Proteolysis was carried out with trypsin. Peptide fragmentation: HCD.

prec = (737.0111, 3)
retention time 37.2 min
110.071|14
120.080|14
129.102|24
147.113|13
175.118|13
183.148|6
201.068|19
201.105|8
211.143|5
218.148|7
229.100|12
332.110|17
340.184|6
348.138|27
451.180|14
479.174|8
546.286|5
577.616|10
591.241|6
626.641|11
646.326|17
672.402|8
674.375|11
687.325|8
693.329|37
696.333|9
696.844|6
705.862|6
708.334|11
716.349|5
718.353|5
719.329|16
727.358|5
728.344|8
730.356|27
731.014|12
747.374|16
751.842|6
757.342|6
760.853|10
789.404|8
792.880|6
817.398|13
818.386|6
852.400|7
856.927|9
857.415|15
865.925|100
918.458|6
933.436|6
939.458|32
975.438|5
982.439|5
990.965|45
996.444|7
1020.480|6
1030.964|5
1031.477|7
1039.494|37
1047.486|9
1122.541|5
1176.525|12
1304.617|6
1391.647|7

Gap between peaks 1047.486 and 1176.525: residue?
The separation is 129.039, consistent with glutamate (E) at residue mass 129.043.

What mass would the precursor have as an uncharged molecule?
2208.011 Da, from (m/z − 1.00728) × 3.

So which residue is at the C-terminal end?
Residue: lysine (K).

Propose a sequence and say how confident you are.
MPCFPIESKEEEDKAEQAK
Match probability: 0.99
Could also be: none

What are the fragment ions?
- 120.08: F immonium
- 129.10: y1-H2O
- 147.11: y1
- 183.15: int. PI-CO
- 201.07: int. PC
- 201.11: a2
- 211.14: int. PI
- 218.15: y2
- 229.10: b2
- 332.11: b3
- 340.18: int. PIE
- 348.14: int. PCF
- 451.18: a4
- 479.17: b4
- 546.29: y5
- 626.64: y16+++
- 674.38: y6
- 687.33: y12-H2O++
- 693.33: y18+++
- 696.33: y12++
- 731.01: parent-H2O+++
- 751.84: y13-H2O++
- 760.85: y13++
- 789.40: y7
- 817.40: y14++
- 856.93: y15-H2O++
- 857.42: y15-NH3++
- 865.93: y15++
- 918.46: y8
- 939.46: y16++
- 982.44: y17-NH3++
- 990.97: y17++
- 996.44: b17++
- 1030.96: y18-NH3++
- 1039.49: y18++
- 1047.49: y9
- 1176.53: y10
- 1304.62: y11
- 1391.65: y12